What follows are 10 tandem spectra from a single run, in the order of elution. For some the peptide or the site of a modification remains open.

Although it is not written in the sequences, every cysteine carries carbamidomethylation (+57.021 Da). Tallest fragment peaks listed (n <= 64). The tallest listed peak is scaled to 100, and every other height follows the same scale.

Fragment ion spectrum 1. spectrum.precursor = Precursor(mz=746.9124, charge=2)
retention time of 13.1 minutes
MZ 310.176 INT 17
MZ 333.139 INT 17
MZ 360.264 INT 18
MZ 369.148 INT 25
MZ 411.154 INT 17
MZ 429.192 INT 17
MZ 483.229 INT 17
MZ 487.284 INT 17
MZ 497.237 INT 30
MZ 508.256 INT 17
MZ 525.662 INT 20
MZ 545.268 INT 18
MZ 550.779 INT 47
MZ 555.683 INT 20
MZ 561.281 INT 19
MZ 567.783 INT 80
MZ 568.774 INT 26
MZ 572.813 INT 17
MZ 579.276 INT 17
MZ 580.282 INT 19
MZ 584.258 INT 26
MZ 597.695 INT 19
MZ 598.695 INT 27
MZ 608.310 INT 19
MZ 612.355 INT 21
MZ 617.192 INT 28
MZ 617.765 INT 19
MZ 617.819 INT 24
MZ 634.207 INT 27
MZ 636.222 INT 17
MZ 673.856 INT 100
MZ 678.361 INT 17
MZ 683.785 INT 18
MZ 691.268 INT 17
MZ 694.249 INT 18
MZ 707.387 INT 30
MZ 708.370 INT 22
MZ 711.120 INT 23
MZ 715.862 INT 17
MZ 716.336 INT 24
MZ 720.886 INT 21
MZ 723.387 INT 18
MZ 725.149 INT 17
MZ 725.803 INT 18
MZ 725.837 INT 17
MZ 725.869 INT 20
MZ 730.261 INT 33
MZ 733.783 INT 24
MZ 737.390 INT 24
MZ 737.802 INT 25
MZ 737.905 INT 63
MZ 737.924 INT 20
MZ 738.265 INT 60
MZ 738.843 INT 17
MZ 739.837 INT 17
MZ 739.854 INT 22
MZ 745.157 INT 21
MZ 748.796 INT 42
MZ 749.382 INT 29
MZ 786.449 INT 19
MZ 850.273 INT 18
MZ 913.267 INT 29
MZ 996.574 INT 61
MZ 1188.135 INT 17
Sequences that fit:
1) HSSGKPIPACVVLK - doubtful
Measured neutral mass: 1491.810 Da
Marked peaks: 786.449 y7, 996.574 y9 +PI, 369.148 b4, 497.237 b5 +K, 707.387 b7 +PI, 567.783 b11^2, 673.856 b13^2 +VL, 608.310 b12-18^2, 737.905 precursor-18^2

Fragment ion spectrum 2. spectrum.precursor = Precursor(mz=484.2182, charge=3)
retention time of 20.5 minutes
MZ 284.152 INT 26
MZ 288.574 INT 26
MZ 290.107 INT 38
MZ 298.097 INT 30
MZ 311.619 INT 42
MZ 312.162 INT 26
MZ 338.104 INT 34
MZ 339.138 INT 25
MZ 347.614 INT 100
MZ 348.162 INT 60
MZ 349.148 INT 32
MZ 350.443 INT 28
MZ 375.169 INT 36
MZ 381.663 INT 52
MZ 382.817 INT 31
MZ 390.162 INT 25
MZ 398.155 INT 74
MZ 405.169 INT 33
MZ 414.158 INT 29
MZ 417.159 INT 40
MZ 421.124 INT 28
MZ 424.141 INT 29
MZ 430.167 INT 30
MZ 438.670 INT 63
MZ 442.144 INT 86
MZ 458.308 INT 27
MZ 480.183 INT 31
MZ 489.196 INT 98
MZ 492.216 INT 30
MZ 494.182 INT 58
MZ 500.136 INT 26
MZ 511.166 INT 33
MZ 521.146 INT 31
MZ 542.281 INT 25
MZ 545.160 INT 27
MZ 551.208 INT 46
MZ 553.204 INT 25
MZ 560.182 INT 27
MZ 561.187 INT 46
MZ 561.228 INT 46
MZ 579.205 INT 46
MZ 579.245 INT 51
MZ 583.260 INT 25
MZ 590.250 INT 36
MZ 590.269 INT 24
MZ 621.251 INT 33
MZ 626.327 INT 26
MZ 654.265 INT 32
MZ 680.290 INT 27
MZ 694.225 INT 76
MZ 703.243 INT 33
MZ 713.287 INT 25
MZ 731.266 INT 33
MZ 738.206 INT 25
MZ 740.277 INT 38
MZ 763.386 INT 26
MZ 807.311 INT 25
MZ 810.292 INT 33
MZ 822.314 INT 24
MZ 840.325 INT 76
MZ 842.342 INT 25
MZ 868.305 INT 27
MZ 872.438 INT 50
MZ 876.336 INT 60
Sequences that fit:
1) HCSGHDLS(-18.01)EWLK - leaning
2) HCSGHDLSE(-18.01)WLK - doubtful
These differ only in where the modification sits.
Measured neutral mass: 1449.633 Da
Marked peaks (top candidate): 872.438 y7, 298.097 b2 +HC, 442.144 b4 +SG, 579.205 b5 +H, 290.107 b5^2, 694.225 b6 +D, 347.614 b6^2, 807.311 b7 +L, 876.336 b8 +S(-18.01), 438.670 b8^2, 626.327 y5-18, 424.141 b4-18, 561.187 b5-18, 494.182 b9-18^2, 551.208 a5

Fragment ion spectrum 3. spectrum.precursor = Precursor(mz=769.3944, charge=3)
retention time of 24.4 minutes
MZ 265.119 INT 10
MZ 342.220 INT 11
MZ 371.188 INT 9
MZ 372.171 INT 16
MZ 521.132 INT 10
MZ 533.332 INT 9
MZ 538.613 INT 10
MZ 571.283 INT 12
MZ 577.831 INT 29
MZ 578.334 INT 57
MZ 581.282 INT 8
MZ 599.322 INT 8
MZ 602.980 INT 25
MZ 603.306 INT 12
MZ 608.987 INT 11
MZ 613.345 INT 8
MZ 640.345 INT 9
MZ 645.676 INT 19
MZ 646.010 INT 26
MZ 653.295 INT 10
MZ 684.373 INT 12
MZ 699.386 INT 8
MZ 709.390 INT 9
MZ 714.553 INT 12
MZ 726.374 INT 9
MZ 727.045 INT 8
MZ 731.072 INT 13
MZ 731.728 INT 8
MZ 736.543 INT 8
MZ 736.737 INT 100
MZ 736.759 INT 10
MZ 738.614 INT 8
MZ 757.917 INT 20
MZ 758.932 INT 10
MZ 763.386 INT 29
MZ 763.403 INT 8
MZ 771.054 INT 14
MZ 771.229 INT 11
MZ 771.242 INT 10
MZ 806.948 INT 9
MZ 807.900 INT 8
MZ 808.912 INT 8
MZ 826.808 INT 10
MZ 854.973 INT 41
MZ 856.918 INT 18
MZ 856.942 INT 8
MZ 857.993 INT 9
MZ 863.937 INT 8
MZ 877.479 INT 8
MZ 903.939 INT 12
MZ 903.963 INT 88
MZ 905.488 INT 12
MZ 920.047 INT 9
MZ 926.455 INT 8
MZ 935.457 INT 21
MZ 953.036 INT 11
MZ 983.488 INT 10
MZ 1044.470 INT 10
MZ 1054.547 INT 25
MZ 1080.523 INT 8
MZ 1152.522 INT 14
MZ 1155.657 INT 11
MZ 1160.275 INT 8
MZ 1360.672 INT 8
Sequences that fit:
1) EEIKPPPPPS(+79.97)PPPRPATPPPK - leaning
Measured neutral mass: 2305.161 Da
Marked peaks: 577.831 y11^2, 903.963 y17^2, 645.676 y18^3 +K, 372.171 b3 +EEI, 1152.522 b10, 983.488 b18^2, 1080.523 b20^2 +PP, 709.390 y14-98^2, 757.917 y15-98^2, 854.973 y17-98^2, 1054.547 b10-98, 926.455 b17-17^2, 736.737 precursor-98^3, 763.403 precursor-18^3, 646.010 y18^3 13C

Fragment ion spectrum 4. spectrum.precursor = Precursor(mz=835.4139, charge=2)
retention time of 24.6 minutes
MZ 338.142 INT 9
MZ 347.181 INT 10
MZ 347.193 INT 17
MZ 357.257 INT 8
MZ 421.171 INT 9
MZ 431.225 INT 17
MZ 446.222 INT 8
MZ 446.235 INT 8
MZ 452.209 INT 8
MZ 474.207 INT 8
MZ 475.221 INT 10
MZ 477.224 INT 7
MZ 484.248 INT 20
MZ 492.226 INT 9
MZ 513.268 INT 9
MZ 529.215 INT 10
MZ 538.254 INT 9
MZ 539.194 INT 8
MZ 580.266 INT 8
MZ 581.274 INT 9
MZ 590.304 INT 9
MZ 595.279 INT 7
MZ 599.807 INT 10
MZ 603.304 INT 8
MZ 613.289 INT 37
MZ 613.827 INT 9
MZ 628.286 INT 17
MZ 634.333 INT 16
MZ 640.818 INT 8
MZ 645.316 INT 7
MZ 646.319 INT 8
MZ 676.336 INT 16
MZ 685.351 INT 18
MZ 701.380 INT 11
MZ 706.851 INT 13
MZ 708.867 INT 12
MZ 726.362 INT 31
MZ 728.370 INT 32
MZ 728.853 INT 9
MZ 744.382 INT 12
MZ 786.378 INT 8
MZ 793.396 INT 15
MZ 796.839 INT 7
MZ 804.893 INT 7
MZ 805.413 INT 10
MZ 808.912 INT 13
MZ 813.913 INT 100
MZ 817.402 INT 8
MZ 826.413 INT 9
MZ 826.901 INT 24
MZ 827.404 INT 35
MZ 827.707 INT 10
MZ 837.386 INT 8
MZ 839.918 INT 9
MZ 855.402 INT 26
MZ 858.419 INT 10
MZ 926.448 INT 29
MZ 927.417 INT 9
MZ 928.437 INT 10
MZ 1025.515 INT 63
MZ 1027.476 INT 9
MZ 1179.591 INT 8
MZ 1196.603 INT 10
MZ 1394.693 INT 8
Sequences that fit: no peptide assigned
Measured neutral mass: 1668.813 Da

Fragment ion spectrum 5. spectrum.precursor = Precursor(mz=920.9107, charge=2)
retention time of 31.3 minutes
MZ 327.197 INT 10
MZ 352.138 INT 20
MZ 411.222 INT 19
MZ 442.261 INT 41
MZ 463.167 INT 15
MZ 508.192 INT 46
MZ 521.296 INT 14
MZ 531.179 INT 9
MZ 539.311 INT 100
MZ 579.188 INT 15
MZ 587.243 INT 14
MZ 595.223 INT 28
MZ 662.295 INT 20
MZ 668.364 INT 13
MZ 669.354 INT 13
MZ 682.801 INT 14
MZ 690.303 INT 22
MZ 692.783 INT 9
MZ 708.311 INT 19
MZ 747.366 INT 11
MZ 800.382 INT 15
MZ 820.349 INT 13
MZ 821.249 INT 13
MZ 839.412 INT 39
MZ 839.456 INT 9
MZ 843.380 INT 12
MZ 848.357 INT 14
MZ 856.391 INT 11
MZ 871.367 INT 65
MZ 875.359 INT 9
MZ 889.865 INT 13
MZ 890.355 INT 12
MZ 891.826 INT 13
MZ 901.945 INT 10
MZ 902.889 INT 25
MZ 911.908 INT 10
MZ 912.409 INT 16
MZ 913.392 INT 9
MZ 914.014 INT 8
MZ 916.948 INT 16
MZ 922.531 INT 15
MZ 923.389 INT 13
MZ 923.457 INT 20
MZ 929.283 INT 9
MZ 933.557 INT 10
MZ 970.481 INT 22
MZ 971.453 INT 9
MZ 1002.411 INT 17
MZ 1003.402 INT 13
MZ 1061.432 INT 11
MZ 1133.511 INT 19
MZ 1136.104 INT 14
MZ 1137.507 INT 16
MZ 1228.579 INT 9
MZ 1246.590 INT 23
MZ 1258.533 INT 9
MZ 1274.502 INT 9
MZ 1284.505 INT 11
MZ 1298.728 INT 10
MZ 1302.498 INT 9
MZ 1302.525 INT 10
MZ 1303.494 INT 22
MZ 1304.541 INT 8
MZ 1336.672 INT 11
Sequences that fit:
1) CVHQ(-17.03)SLYMGNEPPPTK - leaning
Measured neutral mass: 1839.807 Da
Marked peaks: 442.261 y4, 539.311 y5 +P, 668.364 y6 +E, 839.412 y8 +GN, 970.481 y9 +M, 1133.511 y10 +Y, 1246.590 y11 +L, 508.192 b4, 595.223 b5 +S, 708.311 b6 +L, 871.367 b7 +Y, 1002.411 b8 +M, 587.243 b10^2 +GN, 1302.525 b11 +E, 327.197 y3-18, 521.296 y5-18, 1228.579 y11-18, 690.303 b6-18, 1284.505 b11-18, 911.908 precursor-18^2, 912.409 precursor-17^2

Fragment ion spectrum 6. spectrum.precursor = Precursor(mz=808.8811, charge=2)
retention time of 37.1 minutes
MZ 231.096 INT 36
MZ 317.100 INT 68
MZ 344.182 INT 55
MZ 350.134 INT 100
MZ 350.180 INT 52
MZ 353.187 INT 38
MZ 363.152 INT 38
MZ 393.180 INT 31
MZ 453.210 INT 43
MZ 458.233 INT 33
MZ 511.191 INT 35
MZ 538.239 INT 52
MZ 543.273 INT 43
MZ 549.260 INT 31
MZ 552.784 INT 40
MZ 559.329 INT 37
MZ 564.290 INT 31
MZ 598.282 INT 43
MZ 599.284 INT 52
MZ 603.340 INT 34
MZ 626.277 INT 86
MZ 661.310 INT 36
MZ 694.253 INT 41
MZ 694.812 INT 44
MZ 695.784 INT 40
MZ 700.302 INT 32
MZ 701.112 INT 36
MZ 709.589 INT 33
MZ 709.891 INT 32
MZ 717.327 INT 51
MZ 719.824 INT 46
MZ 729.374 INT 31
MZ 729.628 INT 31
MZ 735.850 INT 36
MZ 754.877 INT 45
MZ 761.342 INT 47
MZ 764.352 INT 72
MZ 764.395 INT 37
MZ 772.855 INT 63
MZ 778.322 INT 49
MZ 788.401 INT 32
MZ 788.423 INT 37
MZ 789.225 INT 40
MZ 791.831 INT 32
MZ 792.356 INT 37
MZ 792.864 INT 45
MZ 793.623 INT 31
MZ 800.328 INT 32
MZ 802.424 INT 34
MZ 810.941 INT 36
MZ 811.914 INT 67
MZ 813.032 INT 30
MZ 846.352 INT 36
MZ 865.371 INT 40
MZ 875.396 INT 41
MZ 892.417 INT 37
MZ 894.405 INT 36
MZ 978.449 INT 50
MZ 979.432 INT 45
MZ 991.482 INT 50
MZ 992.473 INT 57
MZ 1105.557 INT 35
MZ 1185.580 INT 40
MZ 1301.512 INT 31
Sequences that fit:
1) AYDYLVQNTSFAN(-17.03)K - doubtful
Measured neutral mass: 1615.748 Da
Marked peaks: 549.260 y5, 764.352 y7 +NT, 892.417 y8 +Q, 991.482 y9 +V, 552.784 y10^2 +L, 350.134 b3 +AYD, 626.277 b5 +YL, 875.396 y8-17, 598.282 a5

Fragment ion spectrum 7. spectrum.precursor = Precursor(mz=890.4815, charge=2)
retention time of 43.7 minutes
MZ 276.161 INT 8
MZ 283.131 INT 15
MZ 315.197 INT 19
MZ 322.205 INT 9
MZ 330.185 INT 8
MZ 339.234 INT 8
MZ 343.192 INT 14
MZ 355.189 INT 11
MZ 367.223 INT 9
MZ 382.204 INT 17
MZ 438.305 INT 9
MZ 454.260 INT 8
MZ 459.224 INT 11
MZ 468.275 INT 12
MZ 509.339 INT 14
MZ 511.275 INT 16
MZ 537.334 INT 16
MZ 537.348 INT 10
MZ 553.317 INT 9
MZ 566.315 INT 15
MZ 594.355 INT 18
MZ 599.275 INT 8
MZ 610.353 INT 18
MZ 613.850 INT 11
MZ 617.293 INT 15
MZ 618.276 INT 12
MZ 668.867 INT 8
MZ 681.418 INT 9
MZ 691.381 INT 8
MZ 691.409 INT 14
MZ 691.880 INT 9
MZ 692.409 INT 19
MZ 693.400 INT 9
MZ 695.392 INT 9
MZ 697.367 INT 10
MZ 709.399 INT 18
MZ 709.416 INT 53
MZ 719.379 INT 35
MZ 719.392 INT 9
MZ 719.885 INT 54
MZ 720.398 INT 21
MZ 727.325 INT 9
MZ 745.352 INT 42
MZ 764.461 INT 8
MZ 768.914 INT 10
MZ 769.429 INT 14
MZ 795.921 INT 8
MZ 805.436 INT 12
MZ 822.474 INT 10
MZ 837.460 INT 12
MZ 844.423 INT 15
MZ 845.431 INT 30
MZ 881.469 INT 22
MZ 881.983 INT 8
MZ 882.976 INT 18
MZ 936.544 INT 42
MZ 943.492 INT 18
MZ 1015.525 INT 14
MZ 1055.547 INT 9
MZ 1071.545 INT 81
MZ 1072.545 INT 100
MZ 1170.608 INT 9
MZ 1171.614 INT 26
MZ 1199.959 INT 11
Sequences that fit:
1) TAAVGPLVGAVVQGTNS(-18.01)TR - tentative
2) TAAVGPLVGAVVQGTNST(-18.01)R - doubtful
3) TAAVGPLVGAVVQGT(-18.01)NSTR - doubtful
These differ only in where the modification sits.
Measured neutral mass: 1778.948 Da
Marked peaks (top candidate): 276.161 y2 +TR, 459.224 y4 +NS(-18.01), 617.293 y6 +GT, 745.352 y7 +Q, 844.423 y8 +V, 943.492 y9 +V, 1071.545 y11 +GA, 1170.608 y12 +V, 719.392 y15^2 +GPL, 768.914 y16^2 +V, 343.192 b4, 610.353 b7 +GPL, 709.416 b8 +V, 837.460 b10 +GA, 936.544 b11 +V, 599.275 y6-18, 795.921 y17-17^2, 382.204 b5-18, 691.409 b8-18, 315.197 a4, 681.418 a8, 881.469 precursor-18^2, 881.983 precursor-17^2, 537.334 int PLVGAV, 1072.545 y11 13C

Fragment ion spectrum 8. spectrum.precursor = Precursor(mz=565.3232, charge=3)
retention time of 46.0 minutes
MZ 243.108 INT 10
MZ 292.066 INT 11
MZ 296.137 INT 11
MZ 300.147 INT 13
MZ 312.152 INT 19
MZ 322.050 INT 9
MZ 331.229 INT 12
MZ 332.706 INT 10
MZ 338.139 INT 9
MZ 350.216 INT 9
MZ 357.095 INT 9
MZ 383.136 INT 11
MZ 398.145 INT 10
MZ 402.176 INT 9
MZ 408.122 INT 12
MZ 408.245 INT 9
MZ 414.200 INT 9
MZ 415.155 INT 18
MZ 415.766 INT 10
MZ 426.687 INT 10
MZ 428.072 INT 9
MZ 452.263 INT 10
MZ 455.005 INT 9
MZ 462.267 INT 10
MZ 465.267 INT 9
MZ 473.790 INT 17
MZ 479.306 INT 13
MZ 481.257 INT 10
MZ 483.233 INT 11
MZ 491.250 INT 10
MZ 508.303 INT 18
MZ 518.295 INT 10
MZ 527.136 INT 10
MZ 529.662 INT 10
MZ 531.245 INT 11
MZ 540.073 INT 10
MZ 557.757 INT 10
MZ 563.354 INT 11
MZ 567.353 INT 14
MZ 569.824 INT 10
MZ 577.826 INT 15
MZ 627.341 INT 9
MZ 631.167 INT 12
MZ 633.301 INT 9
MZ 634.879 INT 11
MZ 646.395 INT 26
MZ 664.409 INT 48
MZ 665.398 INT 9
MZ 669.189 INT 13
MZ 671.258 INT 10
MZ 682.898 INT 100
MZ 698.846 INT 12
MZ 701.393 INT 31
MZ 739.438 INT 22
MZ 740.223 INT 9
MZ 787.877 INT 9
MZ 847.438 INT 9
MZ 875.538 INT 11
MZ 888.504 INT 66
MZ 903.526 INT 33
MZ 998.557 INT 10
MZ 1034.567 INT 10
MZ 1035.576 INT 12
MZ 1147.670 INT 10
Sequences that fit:
1) SELPIRPVTPAAMLAK - fairly confident
Modified residues: none
Calculated monoisotopic mass: 1692.9597 Da
Explained intensity: 29%
Bond coverage: 7 of 15
Measured neutral mass: 1692.948 Da
Marked peaks: 331.229 y3 +LAK, 462.267 y4 +M, 701.393 y7 +PAA, 998.557 y10 +PVT, 577.826 y11^2 +R, 682.898 y13^2 +PI, 739.438 y14^2 +L, 312.152 b3-18, 563.354 int PIRPV, 664.409 int PIRPVT

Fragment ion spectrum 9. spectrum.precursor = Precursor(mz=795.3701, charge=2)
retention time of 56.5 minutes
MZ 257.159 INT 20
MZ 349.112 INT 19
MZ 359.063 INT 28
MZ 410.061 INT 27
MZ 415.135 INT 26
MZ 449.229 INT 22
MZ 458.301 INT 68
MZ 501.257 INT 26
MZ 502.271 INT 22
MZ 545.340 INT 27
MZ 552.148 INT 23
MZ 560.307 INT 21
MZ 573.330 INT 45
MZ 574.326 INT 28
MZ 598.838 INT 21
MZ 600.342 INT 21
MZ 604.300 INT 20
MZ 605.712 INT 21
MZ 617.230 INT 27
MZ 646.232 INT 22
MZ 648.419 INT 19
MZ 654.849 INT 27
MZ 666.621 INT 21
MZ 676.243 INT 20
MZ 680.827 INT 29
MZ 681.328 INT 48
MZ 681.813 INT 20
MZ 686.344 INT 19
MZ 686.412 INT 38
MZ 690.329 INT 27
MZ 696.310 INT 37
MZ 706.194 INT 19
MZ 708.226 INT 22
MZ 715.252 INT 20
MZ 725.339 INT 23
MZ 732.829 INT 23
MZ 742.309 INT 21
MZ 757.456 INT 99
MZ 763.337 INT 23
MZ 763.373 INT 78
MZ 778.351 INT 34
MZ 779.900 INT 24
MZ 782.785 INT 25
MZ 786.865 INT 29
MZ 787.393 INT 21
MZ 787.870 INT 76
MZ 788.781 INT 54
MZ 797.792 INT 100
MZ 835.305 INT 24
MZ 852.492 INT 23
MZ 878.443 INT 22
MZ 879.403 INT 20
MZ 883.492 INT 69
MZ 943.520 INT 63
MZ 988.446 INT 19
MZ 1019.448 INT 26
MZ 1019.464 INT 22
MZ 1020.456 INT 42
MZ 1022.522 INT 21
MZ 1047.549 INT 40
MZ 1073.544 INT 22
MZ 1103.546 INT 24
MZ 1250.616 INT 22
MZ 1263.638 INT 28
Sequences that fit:
1) PNQM(+15.99)CWALDGLLR - confident
Modified residues: oxidation on M4
Calculated monoisotopic mass: 1588.7490 Da
Explained intensity: 27%
Bond coverage: 7 of 12
Measured neutral mass: 1588.726 Da
Marked peaks: 458.301 y4, 573.330 y5 +D, 686.412 y6 +L, 757.456 y7 +A, 943.520 y8 +W, 1103.546 y9 +C, 1250.616 y10 +M(+15.99), 680.827 y11-18^2, 681.328 y11-17^2, 763.373 precursor-64^2, 786.865 precursor-17^2

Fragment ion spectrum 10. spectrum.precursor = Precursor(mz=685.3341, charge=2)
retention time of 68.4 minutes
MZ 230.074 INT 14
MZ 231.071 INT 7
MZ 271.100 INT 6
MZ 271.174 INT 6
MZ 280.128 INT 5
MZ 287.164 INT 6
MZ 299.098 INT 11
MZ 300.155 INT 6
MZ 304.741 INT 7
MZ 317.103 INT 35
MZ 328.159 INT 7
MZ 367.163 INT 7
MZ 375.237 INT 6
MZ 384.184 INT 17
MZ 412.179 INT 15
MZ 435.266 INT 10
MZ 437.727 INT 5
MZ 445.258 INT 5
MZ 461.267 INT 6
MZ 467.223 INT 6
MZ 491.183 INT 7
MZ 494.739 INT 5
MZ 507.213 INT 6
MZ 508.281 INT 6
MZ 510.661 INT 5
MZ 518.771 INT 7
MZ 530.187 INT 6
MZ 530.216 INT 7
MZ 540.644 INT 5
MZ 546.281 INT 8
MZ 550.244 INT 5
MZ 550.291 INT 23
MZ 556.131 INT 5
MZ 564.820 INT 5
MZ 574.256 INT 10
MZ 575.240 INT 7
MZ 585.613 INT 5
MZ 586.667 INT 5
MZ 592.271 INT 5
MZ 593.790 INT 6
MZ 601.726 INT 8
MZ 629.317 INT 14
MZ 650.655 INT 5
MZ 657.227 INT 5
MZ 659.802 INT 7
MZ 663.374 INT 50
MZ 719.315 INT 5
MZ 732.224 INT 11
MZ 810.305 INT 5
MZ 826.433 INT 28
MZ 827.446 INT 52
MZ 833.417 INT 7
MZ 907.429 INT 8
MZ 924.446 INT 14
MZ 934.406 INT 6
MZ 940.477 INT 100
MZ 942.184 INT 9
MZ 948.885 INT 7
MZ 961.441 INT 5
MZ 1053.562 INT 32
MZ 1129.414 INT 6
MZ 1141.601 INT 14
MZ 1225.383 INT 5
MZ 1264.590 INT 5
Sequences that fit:
1) DNSINYLDFLR - confident
Modified residues: none
Calculated monoisotopic mass: 1368.6674 Da
Explained intensity: 45%
Bond coverage: 7 of 10
Measured neutral mass: 1368.654 Da
Peptide ends: one end was not made by the enzyme
Marked peaks: 435.266 y3 +FLR, 550.291 y4 +D, 663.374 y5 +L, 826.433 y6 +Y, 940.477 y7 +N, 1053.562 y8 +I, 230.074 b2 +DN, 317.103 b3 +S, 271.174 y2-17, 518.771 y8-17^2, 299.098 b3-18, 412.179 b4-18

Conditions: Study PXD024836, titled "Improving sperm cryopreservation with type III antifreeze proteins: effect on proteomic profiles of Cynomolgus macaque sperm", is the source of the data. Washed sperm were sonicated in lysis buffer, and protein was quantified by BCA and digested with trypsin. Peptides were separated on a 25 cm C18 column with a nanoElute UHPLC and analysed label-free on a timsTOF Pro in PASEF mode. The sample: organism: Macaca fascicularis; material: sperm. Enzyme used for proteolysis: trypsin. The instrument was timsTOF Pro.